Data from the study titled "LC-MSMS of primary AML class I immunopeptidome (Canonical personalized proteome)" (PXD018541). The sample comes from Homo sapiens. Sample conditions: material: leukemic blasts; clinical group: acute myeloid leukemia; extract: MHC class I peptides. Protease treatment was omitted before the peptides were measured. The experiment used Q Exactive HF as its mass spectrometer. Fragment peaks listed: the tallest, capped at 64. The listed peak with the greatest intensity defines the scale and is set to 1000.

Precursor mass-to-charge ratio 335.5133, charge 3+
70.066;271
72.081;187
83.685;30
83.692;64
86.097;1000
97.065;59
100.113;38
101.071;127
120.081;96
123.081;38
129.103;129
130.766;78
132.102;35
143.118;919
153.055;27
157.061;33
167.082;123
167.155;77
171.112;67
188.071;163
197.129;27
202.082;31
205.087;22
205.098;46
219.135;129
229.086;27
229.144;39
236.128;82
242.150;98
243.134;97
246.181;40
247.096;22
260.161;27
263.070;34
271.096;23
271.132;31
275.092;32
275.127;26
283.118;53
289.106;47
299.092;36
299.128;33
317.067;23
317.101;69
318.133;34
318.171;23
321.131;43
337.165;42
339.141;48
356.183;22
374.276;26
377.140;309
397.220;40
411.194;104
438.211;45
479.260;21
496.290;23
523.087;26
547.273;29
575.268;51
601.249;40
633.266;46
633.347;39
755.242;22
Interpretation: GLSNHVHQL [99%]
Modifications: none
Elemental formula: C43H69N15O13
Calculated mass: 1003.5199 Da
Explained intensity: 50%
Cleavages seen: 6 of 8
Protein match: Histone demethylase UTY (UTY, O14607)
Position in protein: 695-703
Species: Homo sapiens
Observed mass: 1003.518 Da
Order not fixed by the main ion series: G1-L2, S3-N4
Fragment annotation:
70.066;271 = ?
72.081;187 = V immonium
83.685;30 = ?
83.692;64 = ?
86.097;1000 = L/I immonium
97.065;59 = ?
100.113;38 = ?
101.071;127 = Q immonium
120.081;96 = ?
123.081;38 = ?
129.103;129 = ?
130.766;78 = ?
132.102;35 = y(1)
143.118;919 = a(2)
153.055;27 = ?
157.061;33 = ?
167.082;123 = ?
167.155;77 = ?
171.112;67 = b(2)
188.071;163 = ?
197.129;27 = ?
202.082;31 = internal-SN
205.087;22 = ?
205.098;46 = ?
219.135;129 = ?
229.086;27 = ?
229.144;39 = ?
236.128;82 = ?
242.150;98 = y(2)-H2O
243.134;97 = y(2)-NH3
246.181;40 = ?
247.096;22 = ?
260.161;27 = y(2)
263.070;34 = ?
271.096;23 = ?
271.132;31 = ?
275.092;32 = ?
275.127;26 = ?
283.118;53 = ?
289.106;47 = ?
299.092;36 = ?
299.128;33 = ?
317.067;23 = ?
317.101;69 = ?
318.133;34 = ?
318.171;23 = ?
321.131;43 = internal-SNH-H2O
337.165;42 = ?
339.141;48 = internal-SNH
356.183;22 = ?
374.276;26 = ?
377.140;309 = ?
397.220;40 = y(3)
411.194;104 = ?
438.211;45 = internal-SNHV
479.260;21 = y(4)-NH3
496.290;23 = y(4)
523.087;26 = ?
547.273;29 = ?
575.268;51 = ?
601.249;40 = ?
633.266;46 = ?
633.347;39 = y(5)
755.242;22 = ?